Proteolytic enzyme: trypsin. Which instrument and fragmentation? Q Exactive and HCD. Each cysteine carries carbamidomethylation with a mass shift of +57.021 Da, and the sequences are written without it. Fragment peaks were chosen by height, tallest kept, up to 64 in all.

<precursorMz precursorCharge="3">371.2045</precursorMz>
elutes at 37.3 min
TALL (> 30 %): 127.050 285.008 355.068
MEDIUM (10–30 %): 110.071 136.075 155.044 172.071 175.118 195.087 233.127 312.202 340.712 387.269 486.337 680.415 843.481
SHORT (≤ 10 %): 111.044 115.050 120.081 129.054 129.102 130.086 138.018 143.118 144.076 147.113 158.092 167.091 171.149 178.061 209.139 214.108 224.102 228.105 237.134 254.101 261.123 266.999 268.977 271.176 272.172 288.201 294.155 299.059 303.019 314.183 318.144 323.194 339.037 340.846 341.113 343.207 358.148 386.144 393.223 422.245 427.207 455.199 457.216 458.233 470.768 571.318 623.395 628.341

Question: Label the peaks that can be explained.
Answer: y1 +R 175.118, y2 +L 288.201, y3 +V 387.269, y4 +V 486.337, y5 +H 623.395, y5(2+) 312.202, y6 +G 680.415, y6(2+) 340.712, y7 +Y 843.481, y7(2+) 422.245, y8(2+) +P 470.768, y8(3+) 314.183, b2 +GN 172.071, y1-NH3 158.092, y2-NH3 271.176, b2-NH3 155.044, a2 144.076, int GHV 294.155, int PYG 318.144, int YGH 358.148, int GHVV 393.223, int PYGH 455.199, int YGHV 457.216, Imm-H 110.071, Imm-Y 136.075

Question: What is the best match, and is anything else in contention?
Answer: GNPYGHVVLR
Confidence: 99%
Competing matches: nothing close